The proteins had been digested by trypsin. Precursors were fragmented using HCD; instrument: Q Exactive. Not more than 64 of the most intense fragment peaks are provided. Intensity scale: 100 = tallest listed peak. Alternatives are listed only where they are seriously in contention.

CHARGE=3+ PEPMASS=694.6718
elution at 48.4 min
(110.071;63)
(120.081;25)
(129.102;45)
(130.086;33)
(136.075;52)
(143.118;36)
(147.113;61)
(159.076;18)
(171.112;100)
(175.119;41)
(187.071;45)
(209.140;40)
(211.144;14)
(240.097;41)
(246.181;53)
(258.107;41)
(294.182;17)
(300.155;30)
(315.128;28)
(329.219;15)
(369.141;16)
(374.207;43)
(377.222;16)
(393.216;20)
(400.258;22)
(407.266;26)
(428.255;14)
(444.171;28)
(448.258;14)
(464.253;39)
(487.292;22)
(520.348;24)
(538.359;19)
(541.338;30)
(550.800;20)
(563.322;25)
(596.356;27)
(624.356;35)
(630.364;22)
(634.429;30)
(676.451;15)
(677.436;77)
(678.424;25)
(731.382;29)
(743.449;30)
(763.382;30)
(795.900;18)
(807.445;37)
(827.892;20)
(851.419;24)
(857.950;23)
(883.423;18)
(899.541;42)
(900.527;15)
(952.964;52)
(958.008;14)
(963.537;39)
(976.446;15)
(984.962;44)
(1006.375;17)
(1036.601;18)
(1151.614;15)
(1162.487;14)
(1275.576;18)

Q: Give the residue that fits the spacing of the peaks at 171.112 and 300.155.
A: The distance between the peaks is 129.043, which fits the residue mass of glutamate (E), 129.043.

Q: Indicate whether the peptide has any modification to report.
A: Yes. Modification entry: oxidation on M16.

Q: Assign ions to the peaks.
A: 110.07 [Imm-H], 120.08 [Imm-F], 129.10 [y1-H2O], 130.09 [y1-NH3], 136.08 [Imm-Y], 143.12 [a2], 147.11 [y1], 159.08 [GE-CO internal], 171.11 [b2], 187.07 [GE internal], 240.10 [EQ-H2O internal], 246.18 [y2], 258.11 [EQ internal], 300.16 [b3], 315.13 [GEQ internal], 329.22 [y3-CH4SO], 393.22 [y3], 400.26 [y4-CH4SO], 444.17 [GEQE internal], 464.25 [y4], 550.80 [y10²⁺], 563.32 [y5], 630.36 [y6-CH4SO], 731.38 [y13-CH4SO²⁺], 743.45 [y7-CH4SO], 763.38 [y13²⁺], 807.45 [y7], 883.42 [y15-NH3²⁺], 899.54 [y9-CH4SO], 952.96 [y17-CH4SO²⁺], 963.54 [y9], 976.45 [y17-NH3²⁺], 984.96 [y17²⁺], 1036.60 [y10-CH4SO]

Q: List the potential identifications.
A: {"IGEQEYFDHGVLMVAM(ox)VK": "90%", "IGEQEYFDHGVLM(ox)VAMVK": "5%"}

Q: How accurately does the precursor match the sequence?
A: The m/z should be 694.6727 in theory, so the error is -1.3 ppm.

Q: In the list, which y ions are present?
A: y1, y2, y3, y4, y5, y7, y9, y10, y13 and y17.